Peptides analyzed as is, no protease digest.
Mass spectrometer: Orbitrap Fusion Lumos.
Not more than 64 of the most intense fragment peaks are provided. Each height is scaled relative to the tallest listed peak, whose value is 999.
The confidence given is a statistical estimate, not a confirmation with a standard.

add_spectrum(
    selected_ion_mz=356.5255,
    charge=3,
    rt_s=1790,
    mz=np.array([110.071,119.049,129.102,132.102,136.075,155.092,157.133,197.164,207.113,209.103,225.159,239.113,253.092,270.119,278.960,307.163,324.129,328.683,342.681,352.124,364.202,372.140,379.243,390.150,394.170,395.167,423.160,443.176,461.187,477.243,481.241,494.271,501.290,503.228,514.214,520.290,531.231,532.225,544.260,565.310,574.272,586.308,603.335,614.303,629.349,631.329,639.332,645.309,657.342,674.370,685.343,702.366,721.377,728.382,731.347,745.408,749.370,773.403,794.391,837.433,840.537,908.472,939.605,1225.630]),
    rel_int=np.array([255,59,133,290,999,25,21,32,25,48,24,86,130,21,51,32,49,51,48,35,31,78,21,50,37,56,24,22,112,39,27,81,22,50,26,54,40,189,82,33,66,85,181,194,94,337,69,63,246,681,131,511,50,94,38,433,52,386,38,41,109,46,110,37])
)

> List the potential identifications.
1. KLHDHAAYL (confidence 99%)

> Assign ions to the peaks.
110.071 [H immonium], 132.102 [y1], 136.075 [Y immonium], 209.103 [int HA], 225.159 [b2-NH3], 253.092 [int HD], 307.163 [b5-H2O++], 324.129 [int DHA], 342.681 [b6-H2O++], 379.243 [b3], 390.150 [int HDH], 395.167 [int DHAA], 461.187 [int HDHA], 477.243 [b4-NH3], 494.271 [b4], 603.335 [a5], 614.303 [b5-NH3], 631.329 [b5], 674.370 [a6], 685.343 [b6-NH3], 702.366 [b6], 745.408 [a7], 773.403 [b7]

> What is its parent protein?
Putative STAG3-like protein 1 (STAG3L1, P0CL83, Homo sapiens), residues 154 to 162.

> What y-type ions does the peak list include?
y1.

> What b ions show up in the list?
b3, b4, b5, b6 and b7.